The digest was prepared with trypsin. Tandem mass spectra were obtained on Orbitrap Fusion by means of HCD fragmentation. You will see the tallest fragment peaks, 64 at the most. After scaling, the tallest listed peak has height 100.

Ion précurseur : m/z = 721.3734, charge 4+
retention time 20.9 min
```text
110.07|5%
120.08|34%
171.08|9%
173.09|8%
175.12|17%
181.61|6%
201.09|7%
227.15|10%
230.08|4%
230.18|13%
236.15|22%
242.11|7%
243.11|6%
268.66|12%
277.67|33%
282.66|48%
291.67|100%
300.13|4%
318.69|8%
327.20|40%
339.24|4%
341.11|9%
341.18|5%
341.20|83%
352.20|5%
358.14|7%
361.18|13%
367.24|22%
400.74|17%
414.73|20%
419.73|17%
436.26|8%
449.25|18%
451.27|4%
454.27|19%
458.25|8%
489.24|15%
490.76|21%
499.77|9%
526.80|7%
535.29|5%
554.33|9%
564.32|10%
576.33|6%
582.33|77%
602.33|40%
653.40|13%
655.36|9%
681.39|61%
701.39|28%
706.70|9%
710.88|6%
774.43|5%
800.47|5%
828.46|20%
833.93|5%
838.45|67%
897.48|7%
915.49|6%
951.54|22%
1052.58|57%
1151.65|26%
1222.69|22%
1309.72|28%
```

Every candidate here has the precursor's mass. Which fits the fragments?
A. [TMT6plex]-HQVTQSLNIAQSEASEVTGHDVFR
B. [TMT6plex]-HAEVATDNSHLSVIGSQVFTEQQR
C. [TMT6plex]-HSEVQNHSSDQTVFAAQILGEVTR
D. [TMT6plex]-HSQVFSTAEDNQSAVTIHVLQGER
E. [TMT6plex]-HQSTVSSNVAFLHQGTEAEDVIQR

[TMT6plex]-HSQVFSTAEDNQSAVTIHVLQGER (D).

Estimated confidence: near certain
Peak identities:
175.12: y1
361.18: y3
489.24: y4
602.33: y5
701.39: y6
838.45: y7
419.73: y7(2+)
951.54: y8
1052.58: y9
526.80: y9(2+)
1151.65: y10
576.33: y10(2+)
1222.69: y11
1309.72: y12
655.36: y12(2+)
833.93: y15(2+)
291.67: b3(2+)
681.39: b4
341.20: b4(2+)
828.46: b5
414.73: b5(2+)
915.49: b6
458.25: b6(2+)
710.88: y13-17(2+)
282.66: b3-18(2+)
897.48: b6-18
449.25: b6-18(2+)
499.77: b7-18(2+)
535.29: b8-18(2+)
173.09: TA internal
201.09: AE internal
230.08: DN internal
243.11: NQ internal
352.20: TIH internal
358.14: DNQ internal
451.27: VTIH internal
110.07: imm H
120.08: imm F